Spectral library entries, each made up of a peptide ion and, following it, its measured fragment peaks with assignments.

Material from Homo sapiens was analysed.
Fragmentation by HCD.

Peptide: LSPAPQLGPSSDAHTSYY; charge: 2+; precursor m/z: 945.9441
130.086 = 4%
136.076 = 23% imm Y
141.102 = 29%
147.113 = 10%
169.097 = 42%
173.128 = 11% a2
175.119 = 10%
185.091 = 10%
198.124 = 15%
201.123 = 10% b2
226.118 = 100%
244.165 = 8%
256.128 = 21% internal SPA
280.164 = 22% b3-H2O
298.175 = 9% b3
310.150 = 4% internal AHT
311.206 = 8%
334.138 = 7%
339.202 = 43% internal PQL
341.217 = 8% a4
345.143 = 8% y2
351.203 = 4% b4-H2O
369.213 = 9% b4
394.207 = 20% internal PAPQ
396.222 = 10% internal PQLG
479.295 = 7%
495.732 = 6%
507.291 = 9% internal PAPQL
524.238 = 7%
537.252 = 4%
546.258 = 8%
567.256 = 4%
580.770 = 16%
589.777 = 8%
595.245 = 7% internal PSSDAH
652.267 = 18% y5-H2O
662.800 = 7%
670.284 = 15% y5
671.297 = 6%
715.829 = 4%
735.304 = 4%
741.322 = 8% y6
753.319 = 21%
753.832 = 4%
761.839 = 33% y14²⁺
765.346 = 8%
782.359 = 9%
822.335 = 9%
840.347 = 4%
866.397 = 10%
943.378 = 4% y8
985.392 = 7%
990.456 = 11%
1003.405 = 11%
1091.500 = 7%
1127.464 = 21% y10
1166.467 = 11% y11-H2O
1184.480 = 41% y11
1279.558 = 7% y12-H2O
1297.567 = 26% y12
1408.613 = 7%
1430.655 = 4%
1505.667 = 7%
1522.677 = 32% y14
Certainty: high, 99%